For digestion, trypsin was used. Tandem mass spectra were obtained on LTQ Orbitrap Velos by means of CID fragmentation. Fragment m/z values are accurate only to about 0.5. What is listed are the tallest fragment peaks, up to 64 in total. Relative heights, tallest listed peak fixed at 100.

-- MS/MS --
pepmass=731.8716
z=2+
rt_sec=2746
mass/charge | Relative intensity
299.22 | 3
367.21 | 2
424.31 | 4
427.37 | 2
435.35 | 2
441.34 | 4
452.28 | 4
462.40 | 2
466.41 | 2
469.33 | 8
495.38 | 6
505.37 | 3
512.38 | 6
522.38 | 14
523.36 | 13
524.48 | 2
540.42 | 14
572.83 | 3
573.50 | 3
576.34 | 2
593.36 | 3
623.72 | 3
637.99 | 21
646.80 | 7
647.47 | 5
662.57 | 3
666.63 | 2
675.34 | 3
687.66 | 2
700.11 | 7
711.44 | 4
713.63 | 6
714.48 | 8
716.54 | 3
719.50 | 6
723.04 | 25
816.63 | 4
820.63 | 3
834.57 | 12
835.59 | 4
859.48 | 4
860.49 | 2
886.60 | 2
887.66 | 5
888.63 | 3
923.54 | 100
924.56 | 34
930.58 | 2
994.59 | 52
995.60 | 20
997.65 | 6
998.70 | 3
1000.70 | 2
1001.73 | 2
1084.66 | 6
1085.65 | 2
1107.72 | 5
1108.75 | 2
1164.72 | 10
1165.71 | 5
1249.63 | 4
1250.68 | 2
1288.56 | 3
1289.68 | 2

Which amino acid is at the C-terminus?
Arginine, written R.

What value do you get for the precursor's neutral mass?
In daltons, 1461.729, from (m/z − 1.00728) × 2.

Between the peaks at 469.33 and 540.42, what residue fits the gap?
The gap equals 71.09 and corresponds to alanine (A), which has a residue mass of 71.04.

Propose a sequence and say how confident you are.
IGQGLAPDM[Oxidation]EFIR
Confidence: very high
Not ruled out: -

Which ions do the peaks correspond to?
923.54: y7, 994.59: y8, 924.56: y7 iso1, 723.04: p-H2O 2+, 637.99: y11-H2O 2+, 995.60: y8 iso1, 522.38: b6-H2O, 540.42: b6, 1164.72: y10, 469.33: b5, 512.38: a6, 1165.71: y10 iso1, 1107.72: y9, 711.44: y5, 441.34: a5, 452.28: b5-NH3, 299.22: b3, 1108.75: y9 iso1, 435.35: y3

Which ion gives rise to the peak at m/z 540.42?
m/z 540.42 is b6: the first 6 residues (IGQGLA), charge 1+.

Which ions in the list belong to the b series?
b3, b5 and b6.

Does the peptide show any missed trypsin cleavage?
Missed cleavages: none.

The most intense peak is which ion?
Assignment for m/z 923.54: y7, i.e. the last 7 residues (PDMEFIR), charge 1+.